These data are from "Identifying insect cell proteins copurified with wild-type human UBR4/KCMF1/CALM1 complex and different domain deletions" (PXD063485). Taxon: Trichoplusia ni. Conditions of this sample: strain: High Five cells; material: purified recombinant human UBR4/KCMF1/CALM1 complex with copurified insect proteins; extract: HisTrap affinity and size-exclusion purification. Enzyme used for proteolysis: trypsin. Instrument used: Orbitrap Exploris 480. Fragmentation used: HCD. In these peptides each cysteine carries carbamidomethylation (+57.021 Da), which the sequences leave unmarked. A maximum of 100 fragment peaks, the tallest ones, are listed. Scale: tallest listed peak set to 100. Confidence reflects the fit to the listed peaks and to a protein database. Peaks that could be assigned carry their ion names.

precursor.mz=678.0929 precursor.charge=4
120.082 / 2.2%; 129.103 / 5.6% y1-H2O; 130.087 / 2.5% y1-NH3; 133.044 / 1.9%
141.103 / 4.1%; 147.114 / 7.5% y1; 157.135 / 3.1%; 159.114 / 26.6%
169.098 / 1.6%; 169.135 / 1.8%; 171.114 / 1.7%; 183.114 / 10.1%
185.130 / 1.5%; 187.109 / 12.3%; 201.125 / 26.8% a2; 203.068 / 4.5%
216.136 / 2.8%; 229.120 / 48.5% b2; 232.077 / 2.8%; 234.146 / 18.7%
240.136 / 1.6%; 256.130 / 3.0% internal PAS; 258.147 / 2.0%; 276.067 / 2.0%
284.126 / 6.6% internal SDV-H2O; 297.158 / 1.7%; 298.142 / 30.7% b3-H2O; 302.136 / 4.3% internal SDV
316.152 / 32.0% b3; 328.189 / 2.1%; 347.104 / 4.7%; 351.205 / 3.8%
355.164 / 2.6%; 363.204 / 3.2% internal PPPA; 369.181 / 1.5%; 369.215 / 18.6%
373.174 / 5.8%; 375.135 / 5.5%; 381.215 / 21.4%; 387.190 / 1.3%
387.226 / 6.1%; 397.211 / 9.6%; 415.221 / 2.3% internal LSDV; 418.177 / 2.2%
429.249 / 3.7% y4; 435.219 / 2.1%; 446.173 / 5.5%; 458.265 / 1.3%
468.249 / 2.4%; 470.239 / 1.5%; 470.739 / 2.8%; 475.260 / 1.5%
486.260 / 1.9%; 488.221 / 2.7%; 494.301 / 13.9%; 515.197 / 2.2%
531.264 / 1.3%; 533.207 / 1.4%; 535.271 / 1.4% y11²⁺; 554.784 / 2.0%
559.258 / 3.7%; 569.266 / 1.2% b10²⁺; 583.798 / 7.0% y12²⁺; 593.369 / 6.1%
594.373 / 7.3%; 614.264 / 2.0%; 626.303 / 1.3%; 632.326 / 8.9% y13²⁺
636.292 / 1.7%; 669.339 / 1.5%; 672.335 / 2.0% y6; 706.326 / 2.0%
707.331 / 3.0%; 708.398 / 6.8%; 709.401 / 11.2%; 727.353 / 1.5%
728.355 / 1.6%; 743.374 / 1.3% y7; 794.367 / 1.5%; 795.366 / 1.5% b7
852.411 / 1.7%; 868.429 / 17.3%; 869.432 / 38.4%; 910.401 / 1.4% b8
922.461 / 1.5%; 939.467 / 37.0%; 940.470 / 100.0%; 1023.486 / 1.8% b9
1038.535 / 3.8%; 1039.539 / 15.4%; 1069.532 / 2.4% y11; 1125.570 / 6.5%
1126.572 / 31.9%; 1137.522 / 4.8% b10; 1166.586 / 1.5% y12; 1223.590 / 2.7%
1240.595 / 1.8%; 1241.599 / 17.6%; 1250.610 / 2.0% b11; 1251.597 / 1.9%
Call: DLSDVHQDLNIPVPPPASAANEPNAK
Confidence: 90%
Runners-up: DLSVDHQDLNIPVPPPASAANEPNAK (confidence 5%)
The order of two neighbouring residues is in doubt.
Modified residues: none | Theoretical neutral mass: 2708.3406 Da | Precursor error: +0.7 ppm | Bond coverage: 14 of 25 | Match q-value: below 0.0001 | Species: Trichoplusia ni | Order not fixed by the main ion series: D1-L2, D4-Q7, P12-V13, P16-A19, N21-E22, P23-A25